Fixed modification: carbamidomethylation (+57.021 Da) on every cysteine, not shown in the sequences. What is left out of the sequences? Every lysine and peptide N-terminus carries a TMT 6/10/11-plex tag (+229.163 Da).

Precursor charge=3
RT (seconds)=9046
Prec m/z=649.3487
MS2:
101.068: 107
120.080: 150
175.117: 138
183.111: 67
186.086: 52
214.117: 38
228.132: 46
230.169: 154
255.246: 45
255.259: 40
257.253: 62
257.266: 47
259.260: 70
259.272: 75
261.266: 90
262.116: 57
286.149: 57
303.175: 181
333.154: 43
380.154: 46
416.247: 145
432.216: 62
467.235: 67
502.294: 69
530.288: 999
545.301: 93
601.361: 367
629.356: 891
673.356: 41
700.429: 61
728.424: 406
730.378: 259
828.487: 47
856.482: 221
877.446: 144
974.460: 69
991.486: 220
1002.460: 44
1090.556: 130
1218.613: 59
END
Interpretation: WNVVQVNFGQIEQR
How sure: tentative, 50%
Could also be: WNVVQVNFGQLEQR (tentative, 50%)
Assigned peaks, taking the likeliest candidate: 175.117 -> y1, 303.175 -> y2, 432.216 -> y3, 545.301 -> y4, 673.356 -> y5, 730.378 -> y6, 877.446 -> y7, 991.486 -> y8, 1090.556 -> y9, 1218.613 -> y10, 416.247 -> b1, 530.288 -> b2, 629.356 -> b3, 728.424 -> b4, 856.482 -> b5, 286.149 -> y2-NH3, 974.460 -> y8-NH3, 502.294 -> a2, 601.361 -> a3, 700.429 -> a4, 828.487 -> a5, 186.086 -> internal GQ, 214.117 -> internal NV, 228.132 -> internal VQ, 262.116 -> internal NF, 333.154 -> internal FGQ, 120.080 -> imm F, 230.169 -> intact tag

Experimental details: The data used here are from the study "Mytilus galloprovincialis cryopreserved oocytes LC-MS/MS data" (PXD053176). Sample source (organism): Mytilus galloprovincialis. Recorded for this sample: material: oocytes; multiplexed conditions: seawater control, DMSO 1.5 M, ethylene glycol 1.5 M, each cryoprotectant with flash freezing or monitored slow freezing; fraction: 7. enzyme=trypsin. Measured on LTQ Orbitrap Elite.